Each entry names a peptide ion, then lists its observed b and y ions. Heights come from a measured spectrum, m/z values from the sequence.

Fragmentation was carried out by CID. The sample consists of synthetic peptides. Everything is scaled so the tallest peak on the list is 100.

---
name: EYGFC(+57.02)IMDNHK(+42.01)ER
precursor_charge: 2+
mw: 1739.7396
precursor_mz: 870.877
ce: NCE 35
Mz: [304.16, 350.13, 420.70, 474.27, 497.20, 611.33, 622.78, 634.25, 696.31, 719.30, 724.82, 725.37, 770.32, 783.82, 806.36, 840.40, 901.36, 971.44, 1016.39, 1084.52, 1130.43, 1244.55, 1267.49, 1391.62, 1437.59, 1448.64, 1566.64]
y: [9, 2, 2, 12, 6, 44, 28, 6, 40, 4, 44, 70, 9, 12, 89, 59, 7, 100, 9, 37, 3, 30, 7, 1, 5, 4, 19]
ann: ["y2+", "b3+", "y6++", "y3+", "b4+", "y4+", "y9++", "b10++", "y10++", "b11++", "y11++", "y5+", "b6+", "b12++", "y12++", "y6+", "b7+", "y7+", "b8+", "y8+", "b9+", "y9+", "b10+", "y10+", "b11+", "y11+", "b12+"]

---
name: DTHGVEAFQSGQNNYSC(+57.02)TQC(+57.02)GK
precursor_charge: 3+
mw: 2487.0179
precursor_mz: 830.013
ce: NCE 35
Mz: [354.14, 364.16, 377.15, 411.16, 429.19, 492.22, 493.22, 502.20, 510.23, 536.74, 559.22, 565.25, 593.27, 616.25, 629.28, 639.27, 680.27, 686.30, 708.79, 710.31, 743.32, 752.30, 753.30, 816.33, 840.33, 857.38, 868.37, 889.86, 925.38, 948.38, 985.44, 989.90, 998.91, 1003.40, 1062.94, 1067.95, 1072.47, 1117.44, 1129.49, 1136.48, 1142.95, 1171.46, 1231.48, 1257.55, 1359.54, 1371.59, 1416.56, 1485.64, 1503.60]
y: [2, 20, 1, 2, 3, 14, 9, 4, 10, 4, 4, 3, 27, 12, 14, 13, 9, 22, 19, 22, 51, 69, 37, 57, 100, 29, 22, 19, 12, 14, 40, 15, 15, 41, 41, 1, 69, 23, 10, 19, 35, 9, 20, 12, 3, 5, 4, 2, 3]
ann: ["b3+", "y3+", "y6++", "b4+", "b8++", "y4+", "b9++", "y8++", "b5+", "b10++", "y9++", "b11++", "y5+", "y10++", "b12++", "b6+", "y11++", "b13++", "y12++", "b7+", "b14++", "y13++", "y6+", "y14++", "y7+", "b8+", "b16++", "y15++", "y16++", "b17++", "b9+", "y17++", "b18++", "y8+", "b19++", "y19++", "b10+", "y9+", "b11+", "y20++", "b20++", "b21++", "y10+", "b12+", "y11+", "b13+", "y12+", "b14+", "y13+"]

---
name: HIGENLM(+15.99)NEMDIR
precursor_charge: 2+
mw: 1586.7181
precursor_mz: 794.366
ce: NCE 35
Mz: [251.15, 288.20, 403.23, 437.21, 527.73, 534.27, 551.26, 663.31, 664.34, 707.31, 725.84, 777.36, 924.39, 925.42, 1037.48, 1054.46, 1151.52, 1185.50, 1280.56, 1300.53, 1337.58, 1413.61, 1450.67]
y: [15, 41, 3, 8, 5, 5, 8, 8, 18, 5, 21, 28, 26, 5, 10, 5, 13, 3, 3, 67, 100, 5, 5]
ann: ["b2+", "y2+", "y3+", "b4+", "b9++", "y4+", "b5+", "y5+", "b6+", "b12++", "y12++", "y6+", "y7+", "b8+", "y8+", "b9+", "y9+", "b10+", "y10+", "b11+", "y11+", "b12+", "y12+"]

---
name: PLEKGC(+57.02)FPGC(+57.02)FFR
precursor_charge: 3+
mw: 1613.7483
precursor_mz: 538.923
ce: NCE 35
Mz: [175.12, 211.14, 315.15, 322.19, 340.19, 343.17, 392.18, 416.70, 465.72, 468.28, 469.26, 493.74, 525.30, 573.76, 574.24, 629.29, 638.29, 647.29, 685.33, 686.31, 702.81, 720.83, 759.36, 783.36, 832.40, 929.45, 930.43]
y: [3, 9, 6, 6, 6, 14, 94, 34, 26, 6, 17, 11, 3, 26, 9, 20, 11, 3, 40, 54, 63, 3, 69, 100, 43, 3, 6]
ann: ["y1+", "b2+", "y4++", "y2+", "b3+", "b6++", "y6++", "b7++", "y7++", "b4+", "y3+", "b9++", "b5+", "b10++", "y9++", "y4+", "y10++", "b11++", "b6+", "y5+", "y11++", "b12++", "y12++", "y6+", "b7+", "b8+", "y7+"]

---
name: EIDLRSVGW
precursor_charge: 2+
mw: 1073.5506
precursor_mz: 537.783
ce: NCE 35
Mz: [205.10, 243.13, 262.12, 358.16, 359.21, 361.19, 407.23, 416.72, 435.74, 448.22, 471.24, 473.26, 604.32, 627.35, 714.38, 717.40, 813.45, 832.43, 870.47]
y: [60, 22, 100, 3, 3, 8, 4, 12, 21, 23, 4, 7, 33, 7, 5, 10, 30, 47, 40]
ann: ["y1+", "b2+", "y2+", "b3+", "y6++", "y3+", "b7++", "y7++", "b8++", "y4+", "b4+", "y8++", "y5+", "b5+", "b6+", "y6+", "b7+", "y7+", "b8+"]

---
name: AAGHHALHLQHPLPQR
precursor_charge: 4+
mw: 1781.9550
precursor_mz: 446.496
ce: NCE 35
Mz: [143.08, 175.12, 200.62, 303.18, 305.69, 329.67, 337.16, 374.22, 375.88, 391.87, 398.20, 400.23, 413.58, 424.22, 438.25, 454.75, 461.92, 474.22, 482.94, 494.79, 513.31, 518.78, 528.63, 545.26, 547.63, 563.32, 571.31, 587.30, 610.37, 619.86, 635.83, 655.38, 658.34, 692.37, 723.91, 1036.54]
y: [2, 3, 6, 1, 40, 4, 2, 3, 4, 10, 6, 100, 2, 11, 32, 1, 36, 2, 16, 5, 2, 5, 10, 2, 27, 11, 26, 98, 8, 1, 3, 4, 3, 3, 8, 3]
ann: ["b2+", "y1+", "y3++", "y2+", "y5++", "b7++", "b4+", "y6++", "y9+++", "b11+++", "b8++", "y3+", "y10+++", "b12+++", "y7++", "b9++", "b13+++", "b5+", "y12+++", "y8++", "y4+", "b10++", "y13+++", "b6+", "y14+++", "y9++", "y15+++", "b11++", "y5+", "y10++", "b12++", "y11++", "b7+", "b13++", "y12++", "b10+"]

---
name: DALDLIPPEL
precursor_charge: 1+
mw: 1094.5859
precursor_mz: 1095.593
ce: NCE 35
Mz: [358.20, 455.25, 528.27, 568.33, 641.35, 681.42, 738.40, 796.45, 835.46, 964.50]
y: [3, 100, 2, 2, 7, 1, 2, 1, 17, 47]
ann: ["y3+", "y4+", "b5+", "y5+", "b6+", "y6+", "b7+", "y7+", "b8+", "b9+"]

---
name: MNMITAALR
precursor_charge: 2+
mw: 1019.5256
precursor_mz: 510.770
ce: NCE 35
Mz: [175.12, 215.64, 246.09, 266.17, 288.20, 322.71, 359.24, 377.13, 388.23, 430.28, 445.25, 490.22, 531.32, 591.26, 644.41, 662.30, 733.34, 775.45, 846.42, 889.49]
y: [9, 3, 41, 8, 14, 4, 20, 34, 8, 22, 36, 49, 100, 9, 80, 9, 5, 67, 8, 22]
ann: ["y1+", "y4++", "b2+", "y5++", "y2+", "y6++", "y3+", "b3+", "y7++", "y4+", "y8++", "b4+", "y5+", "b5+", "y6+", "b6+", "b7+", "y7+", "b8+", "y8+"]

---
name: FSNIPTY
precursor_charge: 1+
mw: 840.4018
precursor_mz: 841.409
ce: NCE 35
Mz: [283.13, 349.15, 380.18, 462.23, 493.27, 559.29, 607.31, 660.34]
y: [4, 13, 100, 47, 4, 4, 1, 11]
ann: ["y2+", "b3+", "y3+", "b4+", "y4+", "b5+", "y5+", "b6+"]

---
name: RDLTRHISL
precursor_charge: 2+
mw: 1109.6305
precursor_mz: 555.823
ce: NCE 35
Mz: [219.13, 272.14, 385.22, 390.22, 446.76, 469.28, 477.77, 486.27, 490.28, 625.38, 642.37, 726.43, 839.51, 892.51, 954.54, 979.54]
y: [13, 73, 7, 20, 73, 60, 33, 20, 100, 40, 47, 27, 93, 7, 20, 7]
ann: ["y2+", "b2+", "b3+", "b6++", "b7++", "y4+", "y8++", "b4+", "b8++", "y5+", "b5+", "y6+", "y7+", "b7+", "y8+", "b8+"]

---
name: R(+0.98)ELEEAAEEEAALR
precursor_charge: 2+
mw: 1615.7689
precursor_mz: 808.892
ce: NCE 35
Mz: [287.14, 288.20, 359.24, 400.22, 400.69, 430.28, 529.26, 529.74, 559.32, 594.26, 609.29, 658.30, 665.83, 688.36, 721.84, 729.34, 730.35, 800.38, 817.41, 888.44, 929.42, 959.48, 1058.46, 1088.52, 1187.51, 1217.56, 1258.54, 1329.58, 1330.65, 1442.66, 1459.69]
y: [6, 24, 33, 5, 2, 33, 10, 4, 31, 2, 6, 11, 18, 60, 2, 10, 15, 72, 75, 100, 9, 76, 5, 63, 6, 39, 8, 15, 38, 12, 3]
ann: ["b2+", "y2+", "y3+", "b3+", "b7++", "y4+", "b4+", "b9++", "y5+", "b10++", "y11++", "b5+", "y12++", "y6+", "b13++", "b6+", "y13++", "b7+", "y7+", "y8+", "b8+", "y9+", "b9+", "y10+", "b10+", "y11+", "b11+", "b12+", "y12+", "b13+", "y13+"]

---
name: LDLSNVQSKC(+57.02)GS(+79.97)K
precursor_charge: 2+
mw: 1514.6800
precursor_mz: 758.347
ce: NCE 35
Mz: [229.12, 314.11, 342.20, 371.13, 373.65, 429.23, 487.21, 531.16, 543.28, 544.23, 573.28, 587.75, 601.80, 642.35, 644.29, 659.26, 685.29, 701.81, 746.29, 770.40, 857.44, 874.35, 973.42, 985.53, 1087.46, 1145.56, 1174.49, 1202.58]
y: [2, 1, 3, 2, 1, 5, 1, 7, 7, 6, 2, 14, 1, 15, 100, 10, 1, 44, 18, 6, 19, 3, 9, 10, 6, 6, 5, 4]
ann: ["b2+", "y2+", "b3+", "y3+", "y6++", "b4+", "y8++", "y4+", "b5+", "y9++", "b10++", "y10++", "b11++", "b6+", "y11++", "y5+", "b12++", "y12++", "y6+", "b7+", "b8+", "y7+", "y8+", "b9+", "y9+", "b10+", "y10+", "b11+"]

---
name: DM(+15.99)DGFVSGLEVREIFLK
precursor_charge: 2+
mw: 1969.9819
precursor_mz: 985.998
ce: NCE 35
Mz: [407.27, 435.12, 520.35, 582.19, 602.36, 645.87, 649.39, 681.25, 695.41, 726.33, 768.29, 782.87, 797.45, 805.49, 825.31, 854.97, 856.40, 904.56, 912.95, 928.48, 938.39, 1033.60, 1067.44, 1146.69, 1166.50, 1203.71, 1290.74, 1322.60, 1389.81, 1451.65, 1536.88, 1564.73, 1711.80, 1824.88]
y: [7, 2, 6, 4, 1, 3, 4, 3, 5, 5, 4, 10, 100, 9, 4, 20, 16, 14, 7, 74, 3, 8, 3, 3, 2, 11, 19, 2, 8, 5, 3, 7, 5, 6]
ann: ["y3+", "b4+", "y4+", "b5+", "y10++", "y11++", "y5+", "b6+", "y12++", "b13++", "b7+", "b14++", "y14++", "y6+", "b8+", "y15++", "b15++", "y7+", "b16++", "y16++", "b9+", "y8+", "b10+", "y9+", "b11+", "y10+", "y11+", "b12+", "y12+", "b13+", "y13+", "b14+", "b15+", "b16+"]

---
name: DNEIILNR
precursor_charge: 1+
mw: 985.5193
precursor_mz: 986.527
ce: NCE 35
Mz: [359.12, 402.25, 472.20, 515.33, 585.29, 628.41, 698.37, 757.46, 871.50]
y: [5, 1, 6, 2, 4, 18, 1, 2, 100]
ann: ["b3+", "y3+", "b4+", "y4+", "b5+", "y5+", "b6+", "y6+", "y7+"]